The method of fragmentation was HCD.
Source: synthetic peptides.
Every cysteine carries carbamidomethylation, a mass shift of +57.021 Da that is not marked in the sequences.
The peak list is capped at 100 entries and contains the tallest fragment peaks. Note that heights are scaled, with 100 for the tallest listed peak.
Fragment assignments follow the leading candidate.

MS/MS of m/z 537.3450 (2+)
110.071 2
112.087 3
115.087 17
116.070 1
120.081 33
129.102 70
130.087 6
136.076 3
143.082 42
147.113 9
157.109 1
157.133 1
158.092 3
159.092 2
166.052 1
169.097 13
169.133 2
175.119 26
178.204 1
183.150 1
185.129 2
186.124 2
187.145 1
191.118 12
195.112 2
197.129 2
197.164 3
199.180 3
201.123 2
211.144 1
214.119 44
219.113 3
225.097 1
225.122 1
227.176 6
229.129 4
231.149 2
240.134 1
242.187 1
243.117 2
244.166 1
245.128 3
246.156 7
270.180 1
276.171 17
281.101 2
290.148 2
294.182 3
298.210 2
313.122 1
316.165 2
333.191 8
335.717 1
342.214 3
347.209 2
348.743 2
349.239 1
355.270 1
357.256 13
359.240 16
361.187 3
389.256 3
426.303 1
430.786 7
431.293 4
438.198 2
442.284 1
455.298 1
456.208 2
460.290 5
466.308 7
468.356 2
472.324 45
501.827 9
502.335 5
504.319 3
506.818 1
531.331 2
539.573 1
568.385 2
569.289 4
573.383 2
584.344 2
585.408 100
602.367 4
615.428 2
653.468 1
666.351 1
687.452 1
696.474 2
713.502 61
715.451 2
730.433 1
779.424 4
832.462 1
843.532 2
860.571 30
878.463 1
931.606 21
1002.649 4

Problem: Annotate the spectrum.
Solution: y1 175.119; y2 246.156; y3 359.240; y4 472.324; y5 585.408; y6 713.502; y6 2+ 357.256; y7 860.571; y7 2+ 430.786; y8 931.606; y8 2+ 466.308; y9 1002.649; y9 2+ 501.827; b2 143.082; b3 214.119; b4 361.187; b6 602.367; b7 715.451; y1-H2O 157.109; y1-NH3 158.092; y2-NH3 229.129; y3-NH3 342.214; y4-NH3 455.298; y5-NH3 568.385; y6-NH3 696.474; y6-NH3 2+ 348.743; a2 115.087; a3 186.124; a4 333.191; a7 687.452; LA-CO internal 157.133; LA internal 185.129; AF-CO internal 191.118; LL-CO internal 199.180; AF internal 219.113; LL internal 227.176; KL internal 242.187; FK internal 276.171; AAF internal 290.148; LLA internal 298.210; AFK internal 347.209; KLL internal 355.270; FKL internal 389.256; AFKL internal 460.290; KLLL internal 468.356; FKLL internal 502.335; immonium R-NH3 112.087; immonium F 120.081

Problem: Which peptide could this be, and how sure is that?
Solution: AAAFKLLLAR
Certainty: near certain

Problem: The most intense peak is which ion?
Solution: m/z 585.408, ion y5, the last 5 residues (LLLAR), charge 1+.

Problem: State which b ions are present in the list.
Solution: b2, b3, b4, b6 and b7.

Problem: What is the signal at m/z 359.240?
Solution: The annotation at m/z 359.240 is y3, which stands for the last 3 residues (LAR), charge 1+.